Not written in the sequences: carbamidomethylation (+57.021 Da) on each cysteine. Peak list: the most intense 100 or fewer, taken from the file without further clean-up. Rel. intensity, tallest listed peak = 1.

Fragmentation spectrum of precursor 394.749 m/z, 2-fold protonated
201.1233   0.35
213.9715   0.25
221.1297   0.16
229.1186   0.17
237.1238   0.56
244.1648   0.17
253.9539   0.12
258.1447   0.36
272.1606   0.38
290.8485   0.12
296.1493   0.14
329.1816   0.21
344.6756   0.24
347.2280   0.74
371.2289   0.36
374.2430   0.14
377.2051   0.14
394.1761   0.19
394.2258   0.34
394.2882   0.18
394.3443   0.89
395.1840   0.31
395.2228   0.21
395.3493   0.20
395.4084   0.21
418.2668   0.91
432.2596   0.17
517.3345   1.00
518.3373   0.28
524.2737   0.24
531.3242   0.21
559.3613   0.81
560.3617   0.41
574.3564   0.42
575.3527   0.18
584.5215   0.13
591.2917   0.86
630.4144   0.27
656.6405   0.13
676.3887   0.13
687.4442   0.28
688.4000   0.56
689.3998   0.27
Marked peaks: 347.2280 [y2 +K(lac)K], 418.2668 [y3 +A], 517.3345 [y4 +V], 630.4144 [y5 +I], 687.4442 [y6 +G], 272.1606 [b3 +TGI], 371.2289 [b4 +V], 244.1648 [a3], 518.3373 [y4 M+1]
Best hit: TGIVAK(lac)K - tentative, 50%; or TGIVAKK(lac) - speculative, 20%
Same sequence; the site is what is uncertain.
Precursor neutral mass: 787.483 Da

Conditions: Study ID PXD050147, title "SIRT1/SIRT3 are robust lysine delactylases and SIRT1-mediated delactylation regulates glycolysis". Taxon: Homo sapiens. The study asks whether the sirtuins SIRT1 and SIRT3 remove lysine lactylation (Kla) and which proteins they target. Proteins from wild-type, SIRT1 knockout and SIRT3 knockout HepG2 cells were digested, and lactylated or acetylated peptides were enriched with pan-specific antibodies and quantified. Proteins were subjected to digestion with trypsin. MS instrument: Q Exactive HF | fragmentation: HCD.